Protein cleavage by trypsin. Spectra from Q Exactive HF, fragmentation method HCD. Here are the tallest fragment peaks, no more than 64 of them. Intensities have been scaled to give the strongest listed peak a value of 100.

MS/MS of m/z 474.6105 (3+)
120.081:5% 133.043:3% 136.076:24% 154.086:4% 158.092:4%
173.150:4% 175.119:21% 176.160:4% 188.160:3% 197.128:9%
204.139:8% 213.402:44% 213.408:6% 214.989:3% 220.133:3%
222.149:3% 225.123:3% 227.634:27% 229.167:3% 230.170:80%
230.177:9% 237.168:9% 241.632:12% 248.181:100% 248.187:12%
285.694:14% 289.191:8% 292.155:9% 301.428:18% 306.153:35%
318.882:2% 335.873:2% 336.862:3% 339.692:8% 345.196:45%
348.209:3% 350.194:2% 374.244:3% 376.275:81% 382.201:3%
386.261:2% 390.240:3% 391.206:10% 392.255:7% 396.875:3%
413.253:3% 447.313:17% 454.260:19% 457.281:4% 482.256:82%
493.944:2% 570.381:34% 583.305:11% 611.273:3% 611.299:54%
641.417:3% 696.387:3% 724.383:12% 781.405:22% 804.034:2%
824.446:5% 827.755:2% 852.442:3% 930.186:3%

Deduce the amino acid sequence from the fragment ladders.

Precursor m/z 474.6105, charge 3+, neutral mass 1420.810 Da.

y ladder as read from the C-terminus, with water plus a proton (19.018) as the base:
y1 376.275: +357.257 = K(+229.16)
y3 570.381: +194.106 = maybe P + P
y4 641.417: +71.036 = A
From the last y ion to the whole peptide (MH+): 780.40 = a stretch of undetermined residues

b ions, from the N-terminus, starting at a proton (1.007):
b1 345.196: +344.189 = D with the terminal +229.16
b2 482.256: +137.060 = H
b3 611.299: +129.043 = E
b4 724.383: +113.084 = L/I
b5 781.405: +57.022 = G
b6 852.442: +71.037 = A
From the last b ion to the whole peptide (MH+ - H2O): 551.36 = a stretch of undetermined residues

Partial sequence: [+229.1629]-DHELGA<194.106>K[+229.1629]. L = Leu or Ile.

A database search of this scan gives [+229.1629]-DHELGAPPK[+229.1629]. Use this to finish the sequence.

194.106 = PP (calculated 194.106)
Peptide mass: 1420.808 Da (calculated).

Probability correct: 0.99
Identified fragments: [(482.26, "b2"), (376.28, "y1"), (230.17, "tag ion"), (611.30, "b3"), (345.20, "b1"), (306.15, "b3(2+)"), (570.38, "y3"), (781.41, "b5"), (454.26, "a2"), (285.69, "y3(2+)"), (724.38, "b4"), (241.63, "b2(2+)"), (583.31, "a3"), (391.21, "b5(2+)"), (237.17, "y2(2+)"), (824.45, "a6"), (696.39, "a4"), (641.42, "y4"), (852.44, "b6"), (382.20, "b5-H2O(2+)")]